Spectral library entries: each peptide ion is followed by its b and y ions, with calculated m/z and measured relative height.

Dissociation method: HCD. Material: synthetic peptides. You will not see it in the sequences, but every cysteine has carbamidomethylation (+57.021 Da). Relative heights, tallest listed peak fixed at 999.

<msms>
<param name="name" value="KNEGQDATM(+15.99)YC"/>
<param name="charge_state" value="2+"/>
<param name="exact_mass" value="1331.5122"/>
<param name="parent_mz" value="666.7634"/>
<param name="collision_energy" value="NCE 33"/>
<mz>179.0485 243.1452 279.1375 336.6510 342.1118 372.1878 422.6934 429.2092 489.1472 496.2111 557.2678 577.7428 590.1949 661.2320 672.2947 743.3318 844.3795 991.4149 1154.4783</mz>
<y>999 30 3 10 804 47 25 9 87 29 60 3 30 6 80 78 70 123 37</y>
<ion>"y1+" "b2+" "b5++" "b6++" "y2+" "b3+" "b8++" "b4+" "y3+" "b9++" "b5+" "b10++" "y4+" "y5+" "b6+" "b7+" "b8+" "b9+" "b10+"</ion>
</msms>

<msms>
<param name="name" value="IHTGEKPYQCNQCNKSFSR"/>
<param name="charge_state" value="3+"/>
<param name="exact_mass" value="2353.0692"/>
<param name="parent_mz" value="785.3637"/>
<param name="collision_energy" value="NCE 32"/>
<mz>175.1190 251.1503 352.1979 496.2514 738.3893 844.8670 898.4200 1001.9465 1026.4785 1052.4703 1300.5521 1428.6107 1688.7268</mz>
<y>155 999 232 164 207 529 242 228 161 549 237 162 261</y>
<ion>"y1+" "b2+" "b3+" "y4+" "y6+" "y13++" "y7+" "y16++" "y8+" "y17++" "y10+" "y11+" "y13+"</ion>
</msms>

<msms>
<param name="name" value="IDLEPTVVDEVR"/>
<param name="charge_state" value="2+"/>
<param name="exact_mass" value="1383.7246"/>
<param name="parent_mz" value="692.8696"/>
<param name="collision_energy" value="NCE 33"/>
<mz>175.1190 229.1183 274.1874 342.2024 403.2299 457.7507 471.2449 518.2569 522.2720 617.3253 716.3937 817.4414 914.4942 1043.5367 1156.6208 1271.6478</mz>
<y>34 251 59 163 76 174 46 47 4 105 81 83 999 102 60 45</y>
<ion>"y1+" "b2+" "y2+" "b3+" "y3+" "y8++" "b4+" "y4+" "y9++" "y5+" "y6+" "y7+" "y8+" "y9+" "y10+" "y11+"</ion>
</msms>

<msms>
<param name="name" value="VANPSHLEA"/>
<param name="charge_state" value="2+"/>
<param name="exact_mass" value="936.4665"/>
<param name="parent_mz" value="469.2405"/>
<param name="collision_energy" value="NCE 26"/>
<mz>171.1128 219.0975 285.1557 327.1663 332.1816 360.1954 384.1878 419.7063 424.7167 469.2405 556.2725 606.2994 653.3253 719.3835 767.3682 838.4053 848.4261</mz>
<y>654 16 237 132 18 12 215 21 40 284 91 28 999 46 867 428 48</y>
<ion>"b2+" "y2+" "b3+" "y6++" "y3+" "b7++" "y7++" "y8++" "b8++" "y4+" "y5+" "b6+" "y6+" "b7+" "y7+" "y8+" "b8+"</ion>
</msms>